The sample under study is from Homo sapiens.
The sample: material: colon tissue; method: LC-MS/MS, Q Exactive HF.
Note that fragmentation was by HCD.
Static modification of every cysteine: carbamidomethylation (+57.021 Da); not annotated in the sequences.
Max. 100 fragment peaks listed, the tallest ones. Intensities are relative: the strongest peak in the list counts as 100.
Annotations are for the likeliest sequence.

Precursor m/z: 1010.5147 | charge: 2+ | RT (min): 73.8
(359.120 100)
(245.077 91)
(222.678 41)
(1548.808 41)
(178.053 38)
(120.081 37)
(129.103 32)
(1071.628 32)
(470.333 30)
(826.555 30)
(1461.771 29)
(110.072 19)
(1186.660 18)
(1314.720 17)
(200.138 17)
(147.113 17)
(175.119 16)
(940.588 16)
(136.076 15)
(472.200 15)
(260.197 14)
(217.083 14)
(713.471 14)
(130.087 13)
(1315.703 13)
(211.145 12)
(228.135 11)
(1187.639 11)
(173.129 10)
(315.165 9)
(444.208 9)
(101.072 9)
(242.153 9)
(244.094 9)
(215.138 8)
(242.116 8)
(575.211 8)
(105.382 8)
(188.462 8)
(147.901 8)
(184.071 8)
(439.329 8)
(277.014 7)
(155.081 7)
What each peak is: y1 +K 147.11, y2 +L 260.20, y4 +PL 470.33, y6 +SR 713.47, y7 +L 826.56, y8 +N 940.59, y9 +M 1071.63, y10 +D 1186.66, y11 +Q 1314.72, y12 +F 1461.77, y13 +S 1548.81, b2 +DE 245.08, b3 +N 359.12, b4 +L 472.20, y1-H2O 129.10, y1-NH3 130.09, a2 217.08, a4 444.21, int NL-CO 200.14, int PL 211.15, int NL 228.14, int EN 244.09, int NLS 315.17, immonium Q 101.07, immonium F 120.08
Potential peptides:
1. DENLSFQDMNLSRPLLK (near certain)
Modifications: none
Monoisotopic mass: 2019.0095 Da
Backbone bonds with an ion: 13 of 16
Taxon: Homo sapiens
Measured neutral mass: 2019.015 Da